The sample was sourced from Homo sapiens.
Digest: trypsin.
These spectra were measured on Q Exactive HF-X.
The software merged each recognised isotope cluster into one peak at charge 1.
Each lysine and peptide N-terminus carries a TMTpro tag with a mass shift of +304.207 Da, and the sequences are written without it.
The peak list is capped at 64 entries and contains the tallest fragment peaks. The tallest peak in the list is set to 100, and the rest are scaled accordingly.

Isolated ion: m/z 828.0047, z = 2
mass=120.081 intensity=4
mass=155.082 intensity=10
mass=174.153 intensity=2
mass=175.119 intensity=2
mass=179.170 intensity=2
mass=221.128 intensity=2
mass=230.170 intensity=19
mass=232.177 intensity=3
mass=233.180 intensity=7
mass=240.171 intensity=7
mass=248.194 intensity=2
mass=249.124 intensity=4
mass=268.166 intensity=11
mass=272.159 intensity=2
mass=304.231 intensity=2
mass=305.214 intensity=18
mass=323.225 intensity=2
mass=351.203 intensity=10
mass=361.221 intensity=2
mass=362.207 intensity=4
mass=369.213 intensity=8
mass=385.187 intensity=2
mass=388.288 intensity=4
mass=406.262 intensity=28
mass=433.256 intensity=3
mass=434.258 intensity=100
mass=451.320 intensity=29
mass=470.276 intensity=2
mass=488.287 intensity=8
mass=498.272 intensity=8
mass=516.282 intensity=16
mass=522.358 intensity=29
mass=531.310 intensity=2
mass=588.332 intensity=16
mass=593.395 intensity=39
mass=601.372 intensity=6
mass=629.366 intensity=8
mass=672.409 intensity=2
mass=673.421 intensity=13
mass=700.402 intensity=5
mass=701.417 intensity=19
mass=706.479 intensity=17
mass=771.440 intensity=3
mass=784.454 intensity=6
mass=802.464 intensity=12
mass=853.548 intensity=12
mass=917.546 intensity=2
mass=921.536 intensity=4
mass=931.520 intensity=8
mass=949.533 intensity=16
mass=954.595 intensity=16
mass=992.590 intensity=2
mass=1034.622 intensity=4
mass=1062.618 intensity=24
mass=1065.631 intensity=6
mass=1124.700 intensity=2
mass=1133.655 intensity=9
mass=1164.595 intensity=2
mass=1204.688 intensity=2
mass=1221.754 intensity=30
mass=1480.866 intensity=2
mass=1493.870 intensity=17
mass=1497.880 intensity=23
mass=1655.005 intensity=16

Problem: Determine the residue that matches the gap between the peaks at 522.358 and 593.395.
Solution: The gap is 71.037, which matches alanine (A), residue mass 71.037.

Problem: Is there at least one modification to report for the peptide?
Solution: Yes, the peptide is modified: deamidation on Q1.

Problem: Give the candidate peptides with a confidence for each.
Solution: Q[Deamidated]PGITFIAAK
Estimated probability: 0.99

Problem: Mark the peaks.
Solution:
- 120.081: imm F
- 155.082: internal-PG
- 221.128: internal-TF-28
- 249.124: internal-TF
- 268.166: internal-PGI
- 272.159: internal-GIT
- 305.214: whole tag
- 362.207: internal-ITF
- 369.213: internal-PGIT
- 406.262: a1
- 434.258: b1
- 451.320: y1
- 516.282: internal-PGITF
- 522.358: y2
- 531.310: b2
- 588.332: b3
- 593.395: y3
- 629.366: internal-PGITFI
- 673.421: a4
- 701.417: b4
- 706.479: y4
- 784.454: b5-18
- 802.464: b5
- 853.548: y5
- 921.536: a6
- 931.520: b6-18
- 949.533: b6
- 954.595: y6
- 1034.622: a7
- 1062.618: b7
- 1124.700: y8
- 1133.655: b8
- 1204.688: b9
- 1221.754: y9
- 1655.005: prec